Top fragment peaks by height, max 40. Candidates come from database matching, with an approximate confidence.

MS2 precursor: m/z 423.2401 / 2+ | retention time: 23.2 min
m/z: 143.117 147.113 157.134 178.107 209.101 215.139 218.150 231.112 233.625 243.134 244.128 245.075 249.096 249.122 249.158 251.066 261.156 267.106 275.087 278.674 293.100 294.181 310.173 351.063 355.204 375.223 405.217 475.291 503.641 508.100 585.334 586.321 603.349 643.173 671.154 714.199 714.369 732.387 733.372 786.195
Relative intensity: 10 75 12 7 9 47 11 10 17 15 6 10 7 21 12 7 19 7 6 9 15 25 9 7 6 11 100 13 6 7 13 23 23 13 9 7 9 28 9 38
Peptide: LEQTLNK (98%)
Formula: C36H64N10O13
Monoisotopic mass: 844.4654 Da
Share of listed intensity explained: 39%
Backbone bonds with an ion: 5 of 6
Stretches of unproven order: T4-L5
Annotated peaks: 147.113 is y1 +K, 261.156 is y2 +N, 475.291 is y4 +TL, 603.349 is y5 +Q, 732.387 is y6 +E, 243.134 is b2 +LE, 585.334 is b5 +QTL, 244.128 is y2-NH3, 586.321 is y5-NH3, 714.369 is y6-H2O, 215.139 is a2

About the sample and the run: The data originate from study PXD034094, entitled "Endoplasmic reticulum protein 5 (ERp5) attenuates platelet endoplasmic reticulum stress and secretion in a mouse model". Species: Mus musculus. Sample details: genotype: wild type; material: platelet releasate; treatment: thrombin 0.5 U/ml; time: 5 min; sex: male. The protease here was trypsin. Instrument: Q Exactive HF; fragmentation: HCD.